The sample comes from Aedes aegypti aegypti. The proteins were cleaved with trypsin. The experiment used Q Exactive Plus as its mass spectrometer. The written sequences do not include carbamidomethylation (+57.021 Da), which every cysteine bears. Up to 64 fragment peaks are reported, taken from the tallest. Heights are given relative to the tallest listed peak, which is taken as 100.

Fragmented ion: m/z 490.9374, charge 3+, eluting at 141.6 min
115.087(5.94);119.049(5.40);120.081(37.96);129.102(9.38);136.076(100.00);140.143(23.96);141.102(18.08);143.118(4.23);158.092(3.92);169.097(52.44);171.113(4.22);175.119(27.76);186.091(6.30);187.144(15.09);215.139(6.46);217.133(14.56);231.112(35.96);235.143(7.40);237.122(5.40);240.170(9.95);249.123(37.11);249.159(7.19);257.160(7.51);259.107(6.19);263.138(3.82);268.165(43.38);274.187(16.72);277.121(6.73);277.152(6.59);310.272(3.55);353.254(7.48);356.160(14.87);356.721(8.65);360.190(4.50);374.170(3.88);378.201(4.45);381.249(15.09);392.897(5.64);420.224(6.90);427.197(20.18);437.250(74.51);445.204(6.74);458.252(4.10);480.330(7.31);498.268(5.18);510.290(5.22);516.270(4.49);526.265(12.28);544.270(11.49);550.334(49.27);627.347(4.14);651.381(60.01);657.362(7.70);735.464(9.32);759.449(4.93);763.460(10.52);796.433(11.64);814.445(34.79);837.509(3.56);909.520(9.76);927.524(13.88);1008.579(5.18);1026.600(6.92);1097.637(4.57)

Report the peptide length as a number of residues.
Residues: 12.

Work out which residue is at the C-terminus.
Residue: arginine (R).

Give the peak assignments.
y1 +R = 175.119 | y2 +V = 274.187 | y3 +Y = 437.250 | y4 +L = 550.334 | y5 +T = 651.381 | y6 +Y = 814.445 | y7 +L = 927.524 | y8 +V = 1026.600 | y9 +A = 1097.637 | b2 +EF = 277.121 | b3 +P = 374.170 | b4 +A = 445.204 | b5 +V = 544.270 | b6 +L = 657.362 | y1-NH3 = 158.092 | y2-NH3 = 257.160 | y3-NH3 = 420.224 | y6-H2O = 796.433 | y7-H2O = 909.520 | y8-H2O = 1008.579 | b2-H2O = 259.107 | b3-H2O = 356.160 | b4-H2O = 427.197 | b5-H2O = 526.265 | a2 = 249.123 | internal-PA-CO = 141.102 | internal-AV-CO = 143.118 | internal-PA = 169.097 | internal-AV = 171.113 | internal-TL-CO = 187.144 | internal-TL = 215.139 | internal-YV-CO = 235.143 | internal-LY-CO = 249.159 | internal-YV = 263.138 | internal-PAV = 268.165 | internal-LY = 277.152 | internal-LYT-H2O = 360.190 | internal-LYT = 378.201 | internal-PAVL = 381.249 | F immonium = 120.081 | Y immonium = 136.076

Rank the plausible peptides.
EFPAVLYTLYVR - near certain

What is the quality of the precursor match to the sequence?
Compared with the calculated m/z (490.9379), the error amounts to -1.0 ppm.